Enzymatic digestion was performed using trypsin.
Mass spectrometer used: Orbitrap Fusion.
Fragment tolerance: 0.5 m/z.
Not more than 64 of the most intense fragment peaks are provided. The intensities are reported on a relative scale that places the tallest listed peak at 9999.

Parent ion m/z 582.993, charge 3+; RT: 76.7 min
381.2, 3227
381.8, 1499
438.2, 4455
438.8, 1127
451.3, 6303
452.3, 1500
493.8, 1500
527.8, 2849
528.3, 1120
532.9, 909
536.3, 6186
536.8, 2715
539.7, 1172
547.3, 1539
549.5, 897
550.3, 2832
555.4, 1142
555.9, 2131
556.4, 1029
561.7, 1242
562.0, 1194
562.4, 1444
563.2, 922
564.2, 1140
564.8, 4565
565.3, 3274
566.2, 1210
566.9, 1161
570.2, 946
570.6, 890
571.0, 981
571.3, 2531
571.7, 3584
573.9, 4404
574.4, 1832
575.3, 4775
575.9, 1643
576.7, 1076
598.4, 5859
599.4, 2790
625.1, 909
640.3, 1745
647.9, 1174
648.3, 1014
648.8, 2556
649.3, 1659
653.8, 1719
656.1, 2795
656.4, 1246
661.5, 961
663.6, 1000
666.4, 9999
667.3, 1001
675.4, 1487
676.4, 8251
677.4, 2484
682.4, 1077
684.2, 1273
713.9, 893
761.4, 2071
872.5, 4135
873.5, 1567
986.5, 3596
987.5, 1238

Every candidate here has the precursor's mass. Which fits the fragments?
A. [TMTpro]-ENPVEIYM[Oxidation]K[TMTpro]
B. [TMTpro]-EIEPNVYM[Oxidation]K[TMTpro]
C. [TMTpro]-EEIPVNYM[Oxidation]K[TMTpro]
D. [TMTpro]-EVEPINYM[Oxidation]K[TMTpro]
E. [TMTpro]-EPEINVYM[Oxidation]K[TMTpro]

Option C, [TMTpro]-EEIPVNYM[Oxidation]K[TMTpro].

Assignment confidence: 0.99
Peak annotations: 381.2 y3 2+, 438.2 y4 2+, 451.3 y1, 452.3 y1 M+1, 493.8 b6 2+, 536.3 y6 2+, 575.3 b7 2+, 598.4 y2, 599.4 y2 M+1, 676.4 b3, 677.4 b3 M+1, 761.4 y3, 872.5 b5, 873.5 b5 M+1, 986.5 b6, 987.5 b6 M+1